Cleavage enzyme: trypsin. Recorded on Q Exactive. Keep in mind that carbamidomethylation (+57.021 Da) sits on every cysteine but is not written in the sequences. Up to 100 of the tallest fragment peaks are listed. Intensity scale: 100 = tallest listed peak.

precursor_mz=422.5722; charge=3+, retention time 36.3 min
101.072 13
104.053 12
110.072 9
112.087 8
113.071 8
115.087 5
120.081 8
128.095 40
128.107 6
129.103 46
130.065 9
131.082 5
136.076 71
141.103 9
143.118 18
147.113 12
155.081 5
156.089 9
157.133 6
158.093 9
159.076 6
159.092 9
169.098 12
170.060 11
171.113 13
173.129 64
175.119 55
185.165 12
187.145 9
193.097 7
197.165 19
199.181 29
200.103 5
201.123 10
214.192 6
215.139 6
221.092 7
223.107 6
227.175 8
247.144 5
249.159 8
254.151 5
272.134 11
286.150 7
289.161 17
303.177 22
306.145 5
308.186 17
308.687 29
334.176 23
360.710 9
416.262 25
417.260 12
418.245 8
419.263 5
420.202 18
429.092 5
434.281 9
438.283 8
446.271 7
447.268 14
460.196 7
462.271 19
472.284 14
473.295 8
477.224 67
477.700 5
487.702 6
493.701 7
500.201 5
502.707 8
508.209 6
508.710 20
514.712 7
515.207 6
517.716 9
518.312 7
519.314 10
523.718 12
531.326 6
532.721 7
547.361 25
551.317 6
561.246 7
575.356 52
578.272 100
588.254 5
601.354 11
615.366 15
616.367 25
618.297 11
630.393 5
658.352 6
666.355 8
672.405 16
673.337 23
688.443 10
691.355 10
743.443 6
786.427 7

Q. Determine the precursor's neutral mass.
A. Neutral mass: 1264.695 Da; formula: (m/z − 1.00728) × 3.

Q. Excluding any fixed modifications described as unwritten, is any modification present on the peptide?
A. No.

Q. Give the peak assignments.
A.
  578.272 y5
  136.076 immonium Y
  477.224 y4
  175.119 y1
  575.356 b5
  547.361 a5
  334.176 internal-IGY
  462.271 b4
  420.202 y3
  289.161 y2
  104.053 immonium M
  272.134 y2-NH3
  691.355 y6
  688.443 b6
  158.093 y1-NH3
  141.103 b3-H2O++
  112.087 immonium R-NH3
  786.427 y7-H2O
  561.246 y5-NH3
  460.196 y4-NH3
  214.192 a2

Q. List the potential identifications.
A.
1. KIGYILTGMNR: 0.99

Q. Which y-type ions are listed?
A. y1, y2, y3, y4, y5 and y6.

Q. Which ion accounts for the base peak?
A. Identity of m/z 578.272: y5 - the last 5 residues (TGMNR), charge 1+.

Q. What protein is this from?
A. N-acetylmuramoyl-L-alanine amidase domain-containing protein (FRAAL6784, Q0RAY3), residues 262 to 272.